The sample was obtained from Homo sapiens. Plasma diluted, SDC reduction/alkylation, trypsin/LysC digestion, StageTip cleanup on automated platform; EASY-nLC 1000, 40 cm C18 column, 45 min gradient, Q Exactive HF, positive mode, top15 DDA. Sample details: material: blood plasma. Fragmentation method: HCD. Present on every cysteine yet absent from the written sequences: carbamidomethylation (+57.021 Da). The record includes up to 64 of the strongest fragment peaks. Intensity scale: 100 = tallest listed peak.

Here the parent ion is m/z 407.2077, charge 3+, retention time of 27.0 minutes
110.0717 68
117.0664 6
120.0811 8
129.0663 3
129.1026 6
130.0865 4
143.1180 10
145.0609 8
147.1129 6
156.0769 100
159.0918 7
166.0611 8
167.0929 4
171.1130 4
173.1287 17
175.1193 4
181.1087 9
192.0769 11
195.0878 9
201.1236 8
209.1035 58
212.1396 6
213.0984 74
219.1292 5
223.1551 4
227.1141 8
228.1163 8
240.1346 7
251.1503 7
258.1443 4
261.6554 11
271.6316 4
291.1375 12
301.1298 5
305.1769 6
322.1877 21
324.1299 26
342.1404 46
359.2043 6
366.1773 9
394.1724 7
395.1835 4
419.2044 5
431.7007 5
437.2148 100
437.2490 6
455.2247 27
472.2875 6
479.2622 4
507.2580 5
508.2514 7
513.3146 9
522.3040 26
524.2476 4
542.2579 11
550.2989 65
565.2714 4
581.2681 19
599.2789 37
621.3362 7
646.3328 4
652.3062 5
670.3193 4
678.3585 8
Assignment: AHLDIAGSLEGH (prob. 99%)
Elemental formula: C52H82N16O18
Monoisotopic mass: 1218.5993 Da
Error: +1.6 ppm
Intensity explained: 83%
Backbone bonds with an ion: 10 of 11
Species: Homo sapiens
Neutral mass: 1218.601 Da
Peak assignments: {"b4": 437.2148, "y1": 156.0769, "y2": 213.0984, "immonium H": 110.0717, "b5": 550.2989, "b2": 209.1035, "y3": 342.1404, "y6": 599.2789, "y4": 455.2247, "a5": 522.3040, "y3-H2O": 324.1299, "b3": 322.1877, "y6-H2O": 581.2681, "internal SL-CO": 173.1287, "y6-H2O++": 291.1375, "y5": 542.2579, "y2-H2O": 195.0878, "a2": 181.1087, "internal HLD": 366.1773, "internal SL": 201.1236, "y4++": 228.1163, "b7": 678.3585, "internal GS": 145.0609, "internal HL": 251.1503, "b6": 621.3362, "internal GSL-H2O": 240.1346, "internal GS-CO": 117.0664, "b4-H2O": 419.2044, "y7-H2O": 652.3062, "y5++": 271.6316, "y7": 670.3193, "internal GSL": 258.1443, "y5-H2O": 524.2476, "internal HL-CO": 223.1551, "internal HLDI": 479.2622, "internal AG": 129.0663}